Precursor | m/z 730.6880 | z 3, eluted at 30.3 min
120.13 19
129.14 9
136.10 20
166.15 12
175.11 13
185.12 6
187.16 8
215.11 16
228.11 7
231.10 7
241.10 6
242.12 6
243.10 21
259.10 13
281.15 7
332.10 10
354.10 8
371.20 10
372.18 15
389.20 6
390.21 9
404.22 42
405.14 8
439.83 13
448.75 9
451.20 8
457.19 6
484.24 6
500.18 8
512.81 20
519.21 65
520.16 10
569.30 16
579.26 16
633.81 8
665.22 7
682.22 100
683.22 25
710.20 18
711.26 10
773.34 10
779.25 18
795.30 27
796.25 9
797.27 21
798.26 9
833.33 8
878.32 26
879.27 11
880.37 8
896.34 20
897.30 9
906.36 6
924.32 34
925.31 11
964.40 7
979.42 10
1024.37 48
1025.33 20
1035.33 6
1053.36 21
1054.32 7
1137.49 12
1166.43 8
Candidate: DVVHQMSVQLEELYN(deam)GATR [0.90]
Theoretical neutral mass: 2189.0423 Da | Error: -0.1 ppm | Explained intensity: 75% | Bond coverage: 14 of 18 | From protein: DnaJ-like-2, isoform A (Droj2, Q9VFV9) | Protein positions: 112-130 | Species: Drosophila melanogaster | Measured neutral mass: 2189.042 Da
Annotation: y1 +R = 175.11 | y4 +GAT = 404.22 | y5 +N(deam) = 519.21 | y6 +Y = 682.22 | y7 +L = 795.30 | y8 +E = 924.32 | y9 +E = 1053.36 | y10 +L = 1166.43 | b2 +DV = 215.11 | b4 +VH = 451.20 | b5 +Q = 579.26 | b6 +M = 710.20 | b7 +S = 797.27 | b8 +V = 896.34 | b8²⁺ = 448.75 | b9 +Q = 1024.37 | b9²⁺ = 512.81 | b10 +L = 1137.49 | b10²⁺ = 569.30 | b11²⁺ +E = 633.81 | y2-NH3 = 259.10 | y6-NH3 = 665.22 | y8-H2O = 906.36 | y9-H2O = 1035.33 | y17-H2O²⁺ = 979.42 | b7-H2O = 779.25 | b8-H2O = 878.32 | Y immonium = 136.10 | y4 M+1 = 405.14 | y5 M+1 = 520.16 | y6 M+1 = 683.22 | b6 M+1 = 711.26 | y7 M+1 = 796.25 | b7 M+1 = 798.26 | b8 M+1 = 897.30 | y8 M+1 = 925.31 | b9 M+1 = 1025.33 | y9 M+1 = 1054.32

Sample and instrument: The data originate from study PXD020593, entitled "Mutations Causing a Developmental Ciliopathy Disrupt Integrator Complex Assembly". Species in the dataset: Drosophila melanogaster and Homo sapiens. Sample conditions: strain: S2. The proteins underwent trypsin digestion. Recorded on Orbitrap Fusion. Low-resolution MS/MS; allow 0.5 m/z on fragment masses.